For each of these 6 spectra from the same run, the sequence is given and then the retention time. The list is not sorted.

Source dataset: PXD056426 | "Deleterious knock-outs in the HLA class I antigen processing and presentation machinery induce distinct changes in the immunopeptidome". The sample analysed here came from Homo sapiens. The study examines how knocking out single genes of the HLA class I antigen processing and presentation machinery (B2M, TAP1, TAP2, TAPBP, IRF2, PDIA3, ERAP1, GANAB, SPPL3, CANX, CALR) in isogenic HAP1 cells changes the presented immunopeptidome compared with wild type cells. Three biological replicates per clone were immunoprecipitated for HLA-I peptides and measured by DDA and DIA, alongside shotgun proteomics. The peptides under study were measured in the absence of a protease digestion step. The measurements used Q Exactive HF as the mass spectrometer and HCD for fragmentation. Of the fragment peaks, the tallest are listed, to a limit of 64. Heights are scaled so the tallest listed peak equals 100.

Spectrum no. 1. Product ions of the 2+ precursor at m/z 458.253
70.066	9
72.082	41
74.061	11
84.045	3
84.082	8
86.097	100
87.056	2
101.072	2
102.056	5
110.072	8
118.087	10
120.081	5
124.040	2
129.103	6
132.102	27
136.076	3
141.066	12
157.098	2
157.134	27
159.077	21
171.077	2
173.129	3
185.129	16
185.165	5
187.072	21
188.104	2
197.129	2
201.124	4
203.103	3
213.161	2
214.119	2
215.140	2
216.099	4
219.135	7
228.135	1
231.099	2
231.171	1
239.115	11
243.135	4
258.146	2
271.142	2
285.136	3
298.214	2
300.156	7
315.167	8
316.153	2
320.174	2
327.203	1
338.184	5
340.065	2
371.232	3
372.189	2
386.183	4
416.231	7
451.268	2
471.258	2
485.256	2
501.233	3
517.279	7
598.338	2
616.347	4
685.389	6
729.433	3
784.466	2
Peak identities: [(132.10, "y(1)+"), (416.23, "y(3)+"), (517.28, "y(4)+"), (616.35, "y(5)+"), (729.43, "y(6)+"), (187.07, "b(2)+"), (300.16, "b(3)+"), (598.34, "y(5)-H2O+"), (159.08, "a(2)+"), (173.13, "int. VT-CO"), (185.17, "int. LV-CO"), (201.12, "int. VT"), (213.16, "int. LV"), (215.14, "int. EL-CO"), (239.12, "int. TH"), (243.14, "int. EL"), (285.14, "int. HF"), (320.17, "int. VTH-H2O"), (338.18, "int. VTH"), (386.18, "int. THF"), (451.27, "int. LVTH"), (485.26, "int. VTHF"), (72.08, "imm. V"), (74.06, "imm. T"), (84.05, "imm. E-H2O"), (86.10, "imm. L/I"), (102.06, "imm. E"), (110.07, "imm. H"), (120.08, "imm. F")]
Assignment: GELVTHFL
Estimated confidence: 0.98
Elution time: 82.2 minutes

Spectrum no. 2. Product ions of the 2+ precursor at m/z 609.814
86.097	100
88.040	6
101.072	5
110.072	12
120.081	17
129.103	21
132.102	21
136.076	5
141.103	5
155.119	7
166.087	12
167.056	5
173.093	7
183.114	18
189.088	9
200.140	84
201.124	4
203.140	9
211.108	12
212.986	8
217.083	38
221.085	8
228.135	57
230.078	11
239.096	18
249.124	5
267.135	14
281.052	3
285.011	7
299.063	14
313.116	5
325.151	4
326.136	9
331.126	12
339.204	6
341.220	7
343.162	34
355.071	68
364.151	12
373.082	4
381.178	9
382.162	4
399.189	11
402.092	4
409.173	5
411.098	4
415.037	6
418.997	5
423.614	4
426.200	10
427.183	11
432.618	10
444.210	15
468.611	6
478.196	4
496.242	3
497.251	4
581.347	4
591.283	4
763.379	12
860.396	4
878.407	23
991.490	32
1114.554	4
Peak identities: [(132.10, "y(1)+"), (203.14, "y(2)+"), (763.38, "y(7)+"), (878.41, "y(8)+"), (991.49, "y(9)+"), (228.14, "b(2)+"), (341.22, "b(3)+"), (860.40, "y(8)-H2O+"), (211.11, "b(2)-NH3+"), (200.14, "a(2)+"), (173.09, "int. TA"), (86.10, "imm. L/I"), (88.04, "imm. D")]
Assignment: NLLDDRGMTAL
Estimated confidence: 0.99
Elution time: 85.3 minutes

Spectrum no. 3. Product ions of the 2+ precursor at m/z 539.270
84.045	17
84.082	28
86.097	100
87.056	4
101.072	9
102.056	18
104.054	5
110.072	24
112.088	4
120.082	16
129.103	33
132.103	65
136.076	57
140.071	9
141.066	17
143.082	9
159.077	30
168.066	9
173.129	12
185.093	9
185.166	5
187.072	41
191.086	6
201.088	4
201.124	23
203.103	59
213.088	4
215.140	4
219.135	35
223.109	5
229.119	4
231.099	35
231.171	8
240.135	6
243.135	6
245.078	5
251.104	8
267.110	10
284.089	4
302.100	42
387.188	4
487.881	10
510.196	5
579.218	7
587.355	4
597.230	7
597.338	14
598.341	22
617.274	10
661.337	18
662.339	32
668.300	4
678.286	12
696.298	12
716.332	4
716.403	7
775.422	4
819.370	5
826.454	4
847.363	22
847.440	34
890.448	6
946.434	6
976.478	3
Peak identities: [(132.10, "y(1)+"), (231.17, "y(2)+"), (587.36, "y(5)+"), (716.40, "y(6)+"), (847.44, "y(7)+"), (976.48, "y(8)+"), (231.10, "b(2)+"), (847.36, "b(7)+"), (946.43, "b(8)+"), (213.09, "b(2)-H2O+"), (203.10, "a(2)+"), (819.37, "a(7)+"), (84.05, "imm. E-H2O"), (86.10, "imm. L/I"), (102.06, "imm. E"), (104.05, "imm. M"), (112.09, "imm. R-NH3")]
Assignment: TEMERAEVL
Estimated confidence: 0.99
Elution time: 52.6 minutes

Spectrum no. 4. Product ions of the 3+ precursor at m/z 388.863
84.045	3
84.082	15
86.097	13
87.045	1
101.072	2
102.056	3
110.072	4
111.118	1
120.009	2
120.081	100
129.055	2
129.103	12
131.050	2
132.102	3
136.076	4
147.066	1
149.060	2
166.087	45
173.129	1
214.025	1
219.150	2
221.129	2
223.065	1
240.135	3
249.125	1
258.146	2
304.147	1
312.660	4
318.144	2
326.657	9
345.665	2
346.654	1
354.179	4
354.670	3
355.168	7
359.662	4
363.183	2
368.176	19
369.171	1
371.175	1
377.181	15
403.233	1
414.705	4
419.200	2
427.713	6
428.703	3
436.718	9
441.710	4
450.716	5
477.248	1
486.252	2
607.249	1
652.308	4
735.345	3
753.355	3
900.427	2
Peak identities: [(166.09, "y(1)+"), (258.15, "b(2)+"), (652.31, "b(5)+"), (326.66, "b(5)++"), (753.36, "b(6)+"), (377.18, "b(6)++"), (900.43, "b(7)+"), (450.72, "b(7)++"), (240.14, "b(2)-H2O+"), (249.13, "b(4)-H2O++"), (318.14, "b(5)-NH3++"), (735.35, "b(6)-H2O+"), (368.18, "b(6)-H2O++"), (441.71, "b(7)-H2O++"), (84.05, "imm. E-H2O"), (84.08, "imm. K-NH3"), (101.07, "imm. Q"), (102.06, "imm. E"), (110.07, "imm. H"), (120.08, "imm. F")]
Assignment: KEQEHTFVF
Estimated confidence: 0.99
Elution time: 56.7 minutes

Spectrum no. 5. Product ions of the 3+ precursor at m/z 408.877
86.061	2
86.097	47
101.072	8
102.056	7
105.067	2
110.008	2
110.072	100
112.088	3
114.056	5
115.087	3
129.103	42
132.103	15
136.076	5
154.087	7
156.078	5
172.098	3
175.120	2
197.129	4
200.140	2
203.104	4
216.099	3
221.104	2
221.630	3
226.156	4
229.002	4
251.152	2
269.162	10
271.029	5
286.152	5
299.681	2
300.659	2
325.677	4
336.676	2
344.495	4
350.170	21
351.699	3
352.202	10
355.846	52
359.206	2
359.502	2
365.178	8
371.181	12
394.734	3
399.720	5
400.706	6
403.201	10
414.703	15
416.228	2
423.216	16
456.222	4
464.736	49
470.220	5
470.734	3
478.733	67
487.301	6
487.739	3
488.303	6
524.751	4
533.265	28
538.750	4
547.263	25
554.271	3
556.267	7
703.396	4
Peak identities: [(132.10, "y(1)+"), (269.16, "y(2)+"), (286.15, "b(2)+"), (221.63, "b(3)++"), (414.70, "b(6)++"), (478.73, "b(7)++"), (547.26, "b(8)++"), (251.15, "y(2)-H2O+"), (554.27, "b(4)-NH3+"), (470.22, "b(7)-NH3++"), (538.75, "b(8)-NH3++"), (403.20, "p-NH3+++"), (86.10, "imm. L/I"), (101.07, "imm. Q"), (102.06, "imm. E"), (110.07, "imm. H"), (112.09, "imm. R-NH3")]
Assignment: REREEQQHL
Estimated confidence: 0.98
Elution time: 11.7 minutes

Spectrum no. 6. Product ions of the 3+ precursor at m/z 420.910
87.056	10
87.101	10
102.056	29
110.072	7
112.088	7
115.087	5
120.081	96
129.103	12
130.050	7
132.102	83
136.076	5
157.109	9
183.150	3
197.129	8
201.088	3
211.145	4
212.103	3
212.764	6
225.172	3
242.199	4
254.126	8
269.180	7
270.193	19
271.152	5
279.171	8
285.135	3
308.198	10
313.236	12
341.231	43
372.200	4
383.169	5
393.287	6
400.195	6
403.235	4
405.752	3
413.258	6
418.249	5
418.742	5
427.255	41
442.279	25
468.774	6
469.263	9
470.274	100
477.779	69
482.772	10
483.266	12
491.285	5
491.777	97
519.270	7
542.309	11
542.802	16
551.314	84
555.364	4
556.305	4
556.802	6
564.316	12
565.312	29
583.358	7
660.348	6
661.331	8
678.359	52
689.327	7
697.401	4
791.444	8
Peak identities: [(132.10, "y(1)+"), (279.17, "y(2)+"), (564.32, "y(4)+"), (678.36, "y(5)+"), (791.44, "y(6)+"), (270.19, "b(2)+"), (341.23, "b(3)+"), (470.27, "b(4)+"), (583.36, "b(5)+"), (697.40, "b(6)+"), (427.26, "b(7)++"), (491.78, "b(8)++"), (565.31, "b(9)++"), (660.35, "y(5)-H2O+"), (661.33, "y(5)-NH3+"), (418.25, "b(7)-H2O++"), (418.74, "b(7)-NH3++"), (482.77, "b(8)-H2O++"), (483.27, "b(8)-NH3++"), (556.31, "b(9)-H2O++"), (556.80, "b(9)-NH3++"), (242.20, "a(2)+"), (313.24, "a(3)+"), (442.28, "a(4)+"), (555.36, "a(5)+"), (201.09, "int. AE"), (271.15, "int. NR"), (400.20, "int. NRE"), (87.06, "imm. N"), (102.06, "imm. E"), (112.09, "imm. R-NH3"), (120.08, "imm. F")]
Assignment: RLAEINREFL
Estimated confidence: 0.99
Elution time: 65.9 minutes